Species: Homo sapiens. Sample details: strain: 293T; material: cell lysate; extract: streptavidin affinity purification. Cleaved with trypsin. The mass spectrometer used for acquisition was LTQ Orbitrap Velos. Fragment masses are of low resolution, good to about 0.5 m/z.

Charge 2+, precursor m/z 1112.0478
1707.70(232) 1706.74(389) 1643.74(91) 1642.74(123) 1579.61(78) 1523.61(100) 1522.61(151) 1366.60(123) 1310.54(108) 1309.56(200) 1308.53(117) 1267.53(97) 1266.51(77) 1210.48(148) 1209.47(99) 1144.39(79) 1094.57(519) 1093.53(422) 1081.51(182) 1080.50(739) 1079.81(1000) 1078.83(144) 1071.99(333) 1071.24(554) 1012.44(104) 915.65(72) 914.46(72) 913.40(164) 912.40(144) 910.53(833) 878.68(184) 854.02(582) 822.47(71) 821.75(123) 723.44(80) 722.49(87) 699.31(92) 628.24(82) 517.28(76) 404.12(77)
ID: C[+57.0215]GADIPSQEADK[+4.0251]M[+15.9949]FFLIEK[+4.0251] (85%)
Chemical formula: C97H143[2H]8N23O32S2
Calculated monoisotopic mass: 2222.0839 Da
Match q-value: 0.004
Taxon: Homo sapiens
Order taken from the database: C1-D4, P6-S7, Q8-D11, K12-K19
Fragment annotation:
y8	1079.81
y15^2	910.53
y14^2	854.02
y14	1706.74
y14 M+1	1707.70
y12	1522.61
b10-NH3	1012.44
y12 M+1	1523.61
b11	1144.39
b4	404.12
b5	517.28